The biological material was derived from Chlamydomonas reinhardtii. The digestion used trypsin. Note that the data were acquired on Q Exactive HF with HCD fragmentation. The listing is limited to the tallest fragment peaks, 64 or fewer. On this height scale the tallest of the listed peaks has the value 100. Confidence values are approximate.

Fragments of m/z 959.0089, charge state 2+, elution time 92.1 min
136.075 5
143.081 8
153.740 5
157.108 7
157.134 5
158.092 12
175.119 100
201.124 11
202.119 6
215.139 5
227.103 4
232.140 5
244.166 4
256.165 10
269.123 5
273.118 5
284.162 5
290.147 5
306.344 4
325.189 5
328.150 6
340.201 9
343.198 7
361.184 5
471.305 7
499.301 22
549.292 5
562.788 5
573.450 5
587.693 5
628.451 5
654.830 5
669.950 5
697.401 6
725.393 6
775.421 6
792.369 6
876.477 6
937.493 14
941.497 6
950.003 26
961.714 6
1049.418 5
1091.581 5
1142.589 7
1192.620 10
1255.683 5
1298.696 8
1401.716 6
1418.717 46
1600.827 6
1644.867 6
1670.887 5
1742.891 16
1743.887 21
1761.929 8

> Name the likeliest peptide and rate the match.
AALSRPETQSTLASLTDR
Certainty: 99%
Not ruled out: none close

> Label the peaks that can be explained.
143.08 b2, 157.11 y1-H2O, 158.09 y1-NH3, 175.12 y1, 201.12 int(LS), 215.14 int(TL), 227.10 int(PE), 256.17 b3, 273.12 y2-NH3, 290.15 y2, 325.19 b4-H2O, 328.15 int(PET), 343.20 b4, 471.31 a5, 499.30 b5, 562.79 b11-H2O^2, 697.40 a7, 725.39 b7, 775.42 y7, 876.48 y8, 950.00 precursor-H2O^2, 1091.58 y10, 1142.59 b11, 1192.62 y11, 1418.72 y13, 1742.89 b17, 1743.89 b17 M+1

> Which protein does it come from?
Flagellar associated protein (CHLRE_16g654150v5, A0A2K3CT22), residues 101 to 118.

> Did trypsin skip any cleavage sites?
None present.

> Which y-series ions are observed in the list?
y1, y2, y7, y8, y10, y11 and y13.